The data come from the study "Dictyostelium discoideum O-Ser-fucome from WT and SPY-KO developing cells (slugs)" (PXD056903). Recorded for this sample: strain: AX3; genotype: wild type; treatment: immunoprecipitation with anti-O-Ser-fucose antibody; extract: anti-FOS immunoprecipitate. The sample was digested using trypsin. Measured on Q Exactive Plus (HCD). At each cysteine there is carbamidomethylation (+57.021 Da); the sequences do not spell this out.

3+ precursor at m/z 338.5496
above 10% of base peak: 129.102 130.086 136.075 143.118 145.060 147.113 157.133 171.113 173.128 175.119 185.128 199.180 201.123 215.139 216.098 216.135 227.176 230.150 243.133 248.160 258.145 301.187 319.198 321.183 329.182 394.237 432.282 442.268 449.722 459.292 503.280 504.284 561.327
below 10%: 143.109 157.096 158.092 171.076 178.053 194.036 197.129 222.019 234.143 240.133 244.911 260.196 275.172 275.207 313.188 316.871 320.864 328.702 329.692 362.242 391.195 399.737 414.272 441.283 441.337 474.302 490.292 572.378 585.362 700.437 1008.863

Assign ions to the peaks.
- 129.102: y1-H2O
- 130.086: y1-NH3
- 147.113: y1
- 199.180: a2
- 216.098: SGA internal
- 227.176: b2
- 230.150: y4++
- 240.133: ISG-H2O internal
- 258.145: ISG internal
- 275.207: y2
- 313.188: PSK internal
- 329.182: ISGA internal
- 362.242: y3
- 394.237: y8++
- 414.272: a5
- 441.283: y4-H2O
- 442.268: b5
- 459.292: y4
- 572.378: y5
- 700.437: y7

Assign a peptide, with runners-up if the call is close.
IISGAIPSKK
Reliability: 0.99

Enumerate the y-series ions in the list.
y1, y2, y3, y4, y5, y7 and y8.

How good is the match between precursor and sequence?
Computed m/z 338.5500, giving -1.1 ppm error.

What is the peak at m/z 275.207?
m/z 275.207 is due to y2, that is, the last 2 residues (KK), charge 1+.

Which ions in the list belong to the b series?
b2 and b5.